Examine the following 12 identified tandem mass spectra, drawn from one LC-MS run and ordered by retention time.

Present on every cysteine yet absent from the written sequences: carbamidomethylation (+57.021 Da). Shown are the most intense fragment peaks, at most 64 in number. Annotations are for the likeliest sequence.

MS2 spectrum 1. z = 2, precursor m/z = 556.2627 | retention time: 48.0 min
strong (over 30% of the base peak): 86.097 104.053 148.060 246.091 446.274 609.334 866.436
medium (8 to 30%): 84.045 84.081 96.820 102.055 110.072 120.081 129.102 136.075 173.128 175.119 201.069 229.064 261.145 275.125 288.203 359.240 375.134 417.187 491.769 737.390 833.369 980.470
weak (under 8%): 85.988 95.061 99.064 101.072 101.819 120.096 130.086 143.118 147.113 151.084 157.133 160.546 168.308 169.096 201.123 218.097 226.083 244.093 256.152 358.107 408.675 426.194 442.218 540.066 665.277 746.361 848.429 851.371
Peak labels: 175.119 -> y1 | 288.203 -> y2 | 359.240 -> y3 | 446.274 -> y4 | 609.334 -> y5 | 737.390 -> y6 | 866.436 -> y7 | 980.470 -> y8 | 246.091 -> b2 | 375.134 -> b3 | 848.429 -> y7-18 | 229.064 -> b2-17 | 358.107 -> b3-17 | 218.097 -> a2 | 226.083 -> internal NE-18 | 244.093 -> internal NE | 84.045 -> imm. E-18 | 86.097 -> imm. L/I | 101.072 -> imm. Q | 102.055 -> imm. E | 104.053 -> imm. M | 136.075 -> imm. Y
Top candidate: MNEQYSALR (99%)
Bonds covered: 8 of 8 | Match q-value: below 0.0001 | Protein: Phosphoenolpyruvate carboxylase (ppc, Q8X743)

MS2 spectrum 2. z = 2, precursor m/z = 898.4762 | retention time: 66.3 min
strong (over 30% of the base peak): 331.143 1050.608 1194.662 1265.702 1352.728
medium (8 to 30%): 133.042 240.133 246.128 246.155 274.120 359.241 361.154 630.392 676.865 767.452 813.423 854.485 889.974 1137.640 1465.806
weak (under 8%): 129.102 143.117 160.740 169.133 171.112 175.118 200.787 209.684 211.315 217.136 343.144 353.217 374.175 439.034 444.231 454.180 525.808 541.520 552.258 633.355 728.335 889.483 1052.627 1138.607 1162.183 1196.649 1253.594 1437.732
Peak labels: 175.118 -> y1 | 246.155 -> y2 | 359.241 -> y3 | 630.392 -> y6 | 767.452 -> y7 | 854.485 -> y8 | 1050.608 -> y10 | 525.808 -> y10^2 | 1137.640 -> y11 | 1194.662 -> y12 | 1265.702 -> y13 | 633.355 -> y13^2 | 1352.728 -> y14 | 676.865 -> y14^2 | 1465.806 -> y15 | 813.423 -> y16^2 | 171.112 -> b2 | 331.143 -> b3 | 444.231 -> b4 | 1253.594 -> b13 | 1437.732 -> b15 | 728.335 -> b8-18 | 143.117 -> a2 | 889.483 -> precursor-18^2 | 889.974 -> precursor-17^2 | 246.128 -> internal IC-28 | 274.120 -> internal IC | 343.144 -> internal CLS-18 | 361.154 -> internal CLS | 133.042 -> imm. C(cam)
Top candidate: GICLSAGSPVSHSALIAR (99%)
Bonds covered: 14 of 17 | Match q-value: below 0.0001 | Protein: PEP-dependent dihydroxyacetone kinase, phosphoryl donor subunit DhaM (dhaM, P37349)

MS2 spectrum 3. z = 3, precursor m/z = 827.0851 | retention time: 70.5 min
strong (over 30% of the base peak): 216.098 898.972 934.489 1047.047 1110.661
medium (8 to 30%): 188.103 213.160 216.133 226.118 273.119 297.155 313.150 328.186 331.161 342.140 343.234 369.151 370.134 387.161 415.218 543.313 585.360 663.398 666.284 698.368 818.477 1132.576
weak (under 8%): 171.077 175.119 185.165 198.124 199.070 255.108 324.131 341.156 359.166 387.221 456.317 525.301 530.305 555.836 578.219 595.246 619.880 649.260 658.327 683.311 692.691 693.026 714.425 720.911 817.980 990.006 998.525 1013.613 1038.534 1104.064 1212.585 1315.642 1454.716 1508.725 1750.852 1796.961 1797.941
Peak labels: 343.234 -> y3 | 456.317 -> y4 | 585.360 -> y5 | 415.218 -> y7^2 | 1315.642 -> y12 | 658.327 -> y12^2 | 898.972 -> y17^2 | 934.489 -> y18^2 | 998.525 -> y19^2 | 1047.047 -> y20^2 | 1104.064 -> y21^2 | 1132.576 -> y22^2 | 216.098 -> b2 | 273.119 -> b3 | 387.161 -> b4 | 683.311 -> b7 | 990.006 -> y19-17^2 | 1038.534 -> y20-17^2 | 199.070 -> b2-17 | 255.108 -> b3-18 | 369.151 -> b4-18 | 370.134 -> b4-17 | 595.246 -> b6-17 | 666.284 -> b7-17 | 188.103 -> a2 | 359.166 -> a4 | 198.124 -> internal PQ-28 | 226.118 -> internal PQ | 297.155 -> internal PQA
Top candidate: NTGNPQAPGTLIGASRDEDELPVK (90%)
Bonds covered: 11 of 23 | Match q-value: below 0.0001 | Protein: Bifunctional aspartokinase/homoserine dehydrogenase 1 (thrA, P00561)
Looks chimeric with: VLDSKPSVLALNIQR (2+, m/z 826.99): 175.119 -> y1 | 213.160 -> b2 | 328.186 -> b3 | 530.305 -> y4 | 543.313 -> b5 | 714.425 -> y6 | 1013.613 -> y9 | 1110.661 -> y10

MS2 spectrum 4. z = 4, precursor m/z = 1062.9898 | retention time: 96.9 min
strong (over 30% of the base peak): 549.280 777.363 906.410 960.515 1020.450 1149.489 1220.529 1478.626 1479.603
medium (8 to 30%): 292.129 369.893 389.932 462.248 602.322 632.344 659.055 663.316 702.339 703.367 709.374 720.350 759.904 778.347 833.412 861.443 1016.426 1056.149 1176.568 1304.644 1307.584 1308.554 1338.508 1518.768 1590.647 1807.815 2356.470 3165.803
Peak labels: 462.248 -> y3 | 549.280 -> y4 | 663.316 -> y5 | 777.363 -> y6 | 906.410 -> y7 | 1020.450 -> y8 | 1149.489 -> y9 | 1220.529 -> y10 | 1307.584 -> y11 | 1478.626 -> y13 | 632.344 -> b6 | 861.443 -> b8 | 960.515 -> b9 | 1176.568 -> b11 | 1304.644 -> b12 | 709.374 -> b13^2 | 1518.768 -> b14 | 759.904 -> b14^2 | 292.129 -> internal YQ
Top candidate: LGFKGETQVTDQLTGYGQWEYQIQGNSAENENNSWTR (90%)
Bonds covered: 17 of 36 | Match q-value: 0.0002 | Protein: Outer membrane porin C (ompC, Q8XE41)

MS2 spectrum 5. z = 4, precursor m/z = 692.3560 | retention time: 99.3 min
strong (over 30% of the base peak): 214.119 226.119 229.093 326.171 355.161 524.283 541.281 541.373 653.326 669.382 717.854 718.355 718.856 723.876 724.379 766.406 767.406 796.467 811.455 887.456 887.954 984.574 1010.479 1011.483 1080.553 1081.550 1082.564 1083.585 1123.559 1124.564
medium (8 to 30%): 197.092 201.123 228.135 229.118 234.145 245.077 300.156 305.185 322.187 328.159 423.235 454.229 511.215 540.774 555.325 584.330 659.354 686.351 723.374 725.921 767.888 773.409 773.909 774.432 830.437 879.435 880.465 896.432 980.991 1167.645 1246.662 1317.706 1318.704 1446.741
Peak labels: 234.145 -> y2 | 305.185 -> y3 | 555.325 -> y5 | 796.467 -> y7 | 1167.645 -> y11 | 584.330 -> y11^2 | 669.382 -> y13^2 | 725.921 -> y14^2 | 811.455 -> y16^2 | 214.119 -> b2 | 686.351 -> b6 | 201.123 -> y4-17^2 | 774.432 -> y15-17^2 | 197.092 -> b2-17
Top candidate: VNPIDFENSEGNLGLSNAVLQHLASK (90%)
Bonds covered: 10 of 25 | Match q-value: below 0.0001 | Protein: Adenylosuccinate lyase (purB, P0AB89)

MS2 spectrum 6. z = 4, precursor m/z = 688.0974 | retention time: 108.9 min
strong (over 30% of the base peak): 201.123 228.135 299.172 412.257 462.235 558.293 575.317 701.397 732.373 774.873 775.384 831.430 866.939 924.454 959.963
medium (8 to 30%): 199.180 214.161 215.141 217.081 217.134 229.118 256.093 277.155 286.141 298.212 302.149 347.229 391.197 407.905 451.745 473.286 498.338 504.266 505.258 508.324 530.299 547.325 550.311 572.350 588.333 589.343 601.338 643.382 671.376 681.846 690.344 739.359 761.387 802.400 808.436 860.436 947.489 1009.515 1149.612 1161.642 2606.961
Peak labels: 347.229 -> y3 | 681.846 -> y11^2 | 739.359 -> y12^2 | 774.873 -> y13^2 | 866.939 -> y15^2 | 924.454 -> y16^2 | 959.963 -> y17^2 | 1009.515 -> y18^2 | 229.118 -> b2 | 601.338 -> b5 | 732.373 -> b6 | 831.430 -> b7 | 451.745 -> b8^2 | 802.400 -> b15-18^2 | 201.123 -> a2 | 286.141 -> internal VAD | 504.266 -> internal KPFM
Top candidate: DIKPFMVADALADFSRDEHLMSLK (90%)
Bonds covered: 10 of 23 | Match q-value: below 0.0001 | Protein: Enterobactin synthase component B (entB, P0ADI5)

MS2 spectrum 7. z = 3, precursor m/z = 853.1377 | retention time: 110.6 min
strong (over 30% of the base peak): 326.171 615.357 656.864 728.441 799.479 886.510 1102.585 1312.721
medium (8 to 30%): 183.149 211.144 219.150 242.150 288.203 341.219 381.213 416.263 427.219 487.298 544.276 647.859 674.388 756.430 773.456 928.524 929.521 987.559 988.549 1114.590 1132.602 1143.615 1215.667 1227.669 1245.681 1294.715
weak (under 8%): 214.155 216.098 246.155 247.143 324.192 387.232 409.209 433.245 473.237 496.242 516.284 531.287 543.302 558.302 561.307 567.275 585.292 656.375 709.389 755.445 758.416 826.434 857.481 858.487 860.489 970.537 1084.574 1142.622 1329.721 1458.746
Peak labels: 288.203 -> y2 | 416.263 -> y3 | 487.298 -> y4 | 615.357 -> y5 | 728.441 -> y6 | 799.479 -> y7 | 886.510 -> y8 | 987.559 -> y9 | 1102.585 -> y10 | 1215.667 -> y11 | 1312.721 -> y12 | 656.864 -> y12^2 | 242.150 -> b2 | 341.219 -> b3 | 561.307 -> b5 | 674.388 -> b6 | 773.456 -> b7 | 860.489 -> b8 | 988.549 -> b9 | 1132.602 -> b11 | 1245.681 -> b12 | 1084.574 -> y10-18 | 1294.715 -> y12-18 | 647.859 -> y12-18^2 | 324.192 -> b3-17 | 381.213 -> b4-17 | 544.276 -> b5-17 | 656.375 -> b6-18 | 755.445 -> b7-18 | 756.430 -> b7-17 | 970.537 -> b9-18 | 1114.590 -> b11-18 | 1227.669 -> b12-18 | 214.155 -> a2 | 183.149 -> internal LP-28 | 211.144 -> internal LP | 216.098 -> internal SQ | 326.171 -> internal PLD | 427.219 -> internal PLDT | 433.245 -> internal LVGY | 585.292 -> internal PLDTSA
Top candidate: QLVGYLVSQSGLPLDTSALQAQLR (99%)
Bonds covered: 19 of 23 | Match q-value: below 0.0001 | Protein: Enterobactin synthase component F (entF, Q8XBV9)

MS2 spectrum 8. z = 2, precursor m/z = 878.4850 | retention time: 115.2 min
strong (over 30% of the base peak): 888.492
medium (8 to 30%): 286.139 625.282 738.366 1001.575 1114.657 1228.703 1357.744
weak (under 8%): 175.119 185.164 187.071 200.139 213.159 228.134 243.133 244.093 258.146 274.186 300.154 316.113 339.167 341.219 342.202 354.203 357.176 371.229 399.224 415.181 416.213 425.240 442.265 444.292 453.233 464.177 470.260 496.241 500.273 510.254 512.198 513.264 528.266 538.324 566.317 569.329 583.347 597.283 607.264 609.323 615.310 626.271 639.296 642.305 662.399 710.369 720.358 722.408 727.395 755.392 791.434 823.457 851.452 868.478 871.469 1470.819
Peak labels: 175.119 -> y1 | 274.186 -> y2 | 444.292 -> y4 | 662.399 -> y6 | 791.434 -> y7 | 888.492 -> y8 | 1001.575 -> y9 | 1114.657 -> y10 | 1228.703 -> y11 | 1357.744 -> y12 | 1470.819 -> y13 | 187.071 -> b2 | 286.139 -> b3 | 399.224 -> b4 | 528.266 -> b5 | 642.305 -> b6 | 755.392 -> b7 | 868.478 -> b8 | 871.469 -> y8-17 | 510.254 -> b5-18 | 625.282 -> b6-17 | 738.366 -> b7-17 | 851.452 -> b8-17 | 258.146 -> a3 | 371.229 -> a4 | 500.273 -> a5 | 727.395 -> a7 | 185.164 -> internal VL-28 | 200.139 -> internal NL-28 | 213.159 -> internal VL | 228.134 -> internal NL | 243.133 -> internal LE | 244.093 -> internal EN | 339.167 -> internal LEN-18 | 341.219 -> internal NLI | 342.202 -> internal EVL | 357.176 -> internal LEN | 470.260 -> internal LENL | 615.310 -> internal PEAFAV
Top candidate: GEVLENLIPEAFAVVR (99%)
Bonds covered: 12 of 15 | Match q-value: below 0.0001 | Protein: Protein translocase subunit SecA (secA, Q8X996)

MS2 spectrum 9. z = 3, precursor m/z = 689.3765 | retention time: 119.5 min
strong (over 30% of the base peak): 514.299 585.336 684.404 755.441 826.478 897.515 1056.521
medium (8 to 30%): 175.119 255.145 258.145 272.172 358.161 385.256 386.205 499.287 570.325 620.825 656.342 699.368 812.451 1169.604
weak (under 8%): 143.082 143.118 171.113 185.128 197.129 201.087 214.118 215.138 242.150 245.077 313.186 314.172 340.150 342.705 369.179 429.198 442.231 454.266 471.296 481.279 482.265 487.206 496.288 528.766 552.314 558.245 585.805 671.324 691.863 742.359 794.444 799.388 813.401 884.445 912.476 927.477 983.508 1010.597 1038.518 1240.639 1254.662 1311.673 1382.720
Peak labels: 175.119 -> y1 | 272.172 -> y2 | 385.256 -> y3 | 514.299 -> y4 | 585.336 -> y5 | 684.404 -> y6 | 342.705 -> y6^2 | 755.441 -> y7 | 826.478 -> y8 | 897.515 -> y9 | 1010.597 -> y10 | 1254.662 -> y12 | 258.145 -> b3 | 386.205 -> b4 | 499.287 -> b5 | 570.325 -> b6 | 699.368 -> b7 | 812.451 -> b8 | 927.477 -> b9 | 1056.521 -> b10 | 1169.604 -> b11 | 1240.639 -> b12 | 1311.673 -> b13 | 1382.720 -> b14 | 255.145 -> y2-17 | 496.288 -> y4-18 | 369.179 -> b4-17 | 481.279 -> b5-18 | 482.265 -> b5-17 | 552.314 -> b6-18 | 794.444 -> b8-18 | 1038.518 -> b10-18 | 471.296 -> a5 | 143.082 -> internal AA | 143.118 -> internal GI-28 | 171.113 -> internal GI | 185.128 -> internal LA | 201.087 -> internal AE | 214.118 -> internal AAA | 242.150 -> internal IQ | 245.077 -> internal DE | 313.186 -> internal QLA | 314.172 -> internal LAE | 340.150 -> internal ELD-18 | 358.161 -> internal ELD | 429.198 -> internal AELD | 442.231 -> internal QLAE | 487.206 -> internal ELDE
Top candidate: SGIQLAELDELAAAVAELPR (99%)
Bonds covered: 17 of 19 | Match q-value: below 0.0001 | Protein: Pyridoxal phosphate homeostasis protein (yggS, P67082)

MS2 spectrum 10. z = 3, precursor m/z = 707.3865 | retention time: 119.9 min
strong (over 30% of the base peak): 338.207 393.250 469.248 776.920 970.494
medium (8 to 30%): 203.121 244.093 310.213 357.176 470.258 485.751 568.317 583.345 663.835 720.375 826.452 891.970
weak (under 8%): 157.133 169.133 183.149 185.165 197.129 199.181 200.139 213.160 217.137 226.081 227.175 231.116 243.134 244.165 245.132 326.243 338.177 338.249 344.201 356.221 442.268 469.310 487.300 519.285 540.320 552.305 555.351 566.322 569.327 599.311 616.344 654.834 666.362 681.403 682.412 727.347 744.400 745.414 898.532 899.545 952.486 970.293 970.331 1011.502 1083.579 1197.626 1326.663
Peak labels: 244.165 -> y2 | 487.300 -> y4 | 616.344 -> y5 | 744.400 -> y6 | 970.494 -> y8 | 485.751 -> y8^2 | 1083.579 -> y9 | 1197.626 -> y10 | 599.311 -> y10^2 | 1326.663 -> y11 | 663.835 -> y11^2 | 720.375 -> y12^2 | 776.920 -> y13^2 | 826.452 -> y14^2 | 891.970 -> y15^2 | 338.207 -> b3 | 469.248 -> b4 | 568.317 -> b5 | 681.403 -> b6 | 952.486 -> y8-18 | 654.834 -> y11-18^2 | 197.129 -> a2 | 310.213 -> a3 | 540.320 -> a5 | 185.165 -> internal VL-28 | 199.181 -> internal LL-28 | 203.121 -> internal MV-28 | 213.160 -> internal VL | 217.137 -> internal LM-28 | 226.081 -> internal EN-18 | 227.175 -> internal LL | 231.116 -> internal MV | 243.134 -> internal LE | 244.093 -> internal EN | 245.132 -> internal LM | 326.243 -> internal VLL | 344.201 -> internal LMV | 356.221 -> internal LLE | 357.176 -> internal LEN | 470.258 -> internal LLEN
Top candidate: [-17.0265]-QLLMVLLENIPEQESRPK (99%)
Bonds covered: 12 of 17 | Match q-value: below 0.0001 | Protein: Protein phosphatase CheZ (cheZ, Q8XCG0)

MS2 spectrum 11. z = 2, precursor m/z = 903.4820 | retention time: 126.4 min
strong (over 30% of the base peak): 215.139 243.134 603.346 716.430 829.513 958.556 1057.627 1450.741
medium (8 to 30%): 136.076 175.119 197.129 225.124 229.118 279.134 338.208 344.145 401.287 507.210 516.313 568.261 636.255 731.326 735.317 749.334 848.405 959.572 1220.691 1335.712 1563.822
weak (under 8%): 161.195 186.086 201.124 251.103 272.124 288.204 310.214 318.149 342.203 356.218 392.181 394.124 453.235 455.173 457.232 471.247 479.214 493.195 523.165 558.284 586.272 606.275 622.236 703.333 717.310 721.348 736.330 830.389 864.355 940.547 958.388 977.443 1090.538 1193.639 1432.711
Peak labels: 175.119 -> y1 | 288.204 -> y2 | 401.287 -> y3 | 516.313 -> y4 | 603.346 -> y5 | 716.430 -> y6 | 829.513 -> y7 | 958.556 -> y8 | 1057.627 -> y9 | 1220.691 -> y10 | 1335.712 -> y11 | 1450.741 -> y12 | 1563.822 -> y13 | 243.134 -> b2 | 356.218 -> b3 | 471.247 -> b4 | 586.272 -> b5 | 749.334 -> b6 | 848.405 -> b7 | 977.443 -> b8 | 1090.538 -> b9 | 940.547 -> y8-18 | 225.124 -> b2-18 | 338.208 -> b3-18 | 453.235 -> b4-18 | 568.261 -> b5-18 | 731.326 -> b6-18 | 830.389 -> b7-18 | 215.139 -> a2 | 201.124 -> internal IS | 229.118 -> internal ID | 342.203 -> internal LID | 344.145 -> internal IDD | 392.181 -> internal YVE | 394.124 -> internal DDY | 457.232 -> internal LIDD | 493.195 -> internal DDYV | 507.210 -> internal IDDY | 136.076 -> imm. Y
Top candidate: ELIDDYVELISDLIR (99%)
Bonds covered: 13 of 14 | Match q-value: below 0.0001 | Protein: Transcriptional regulator MntR (mntR, Q8X7U4)

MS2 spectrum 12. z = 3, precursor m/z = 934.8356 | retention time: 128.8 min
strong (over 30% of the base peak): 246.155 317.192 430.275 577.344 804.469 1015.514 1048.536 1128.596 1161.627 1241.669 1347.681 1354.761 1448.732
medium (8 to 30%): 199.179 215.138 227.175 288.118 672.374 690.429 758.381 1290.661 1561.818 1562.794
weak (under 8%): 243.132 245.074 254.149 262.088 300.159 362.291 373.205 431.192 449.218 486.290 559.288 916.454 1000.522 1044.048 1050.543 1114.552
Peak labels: 246.155 -> y2 | 317.192 -> y3 | 430.275 -> y4 | 577.344 -> y5 | 690.429 -> y6 | 804.469 -> y7 | 1048.536 -> y9 | 1161.627 -> y10 | 1290.661 -> y11 | 1347.681 -> y12 | 1448.732 -> y13 | 1561.818 -> y14 | 559.288 -> b5 | 672.374 -> b6 | 1015.514 -> b9 | 1128.596 -> b10 | 1241.669 -> b11 | 1354.761 -> b12 | 199.179 -> internal LI-28 | 215.138 -> internal IT | 227.175 -> internal LI | 243.132 -> internal LE | 245.074 -> internal ED | 288.118 -> internal TGE | 431.192 -> internal DMAL
Top candidate: LKDMALEDVLIITGELDENLFLAAR (99%)
Bonds covered: 16 of 24 | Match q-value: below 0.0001 | Protein: Large ribosomal subunit protein uL4 (rplD, P60725)

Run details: Sample source (organism): Escherichia coli. Sample conditions: strain: K-12; material: cell pellet; medium: M9 minimal medium with glucose. Cleavage enzyme: trypsin. The peptide ions were fragmented by HCD; the mass spectrometer was Q Exactive Plus.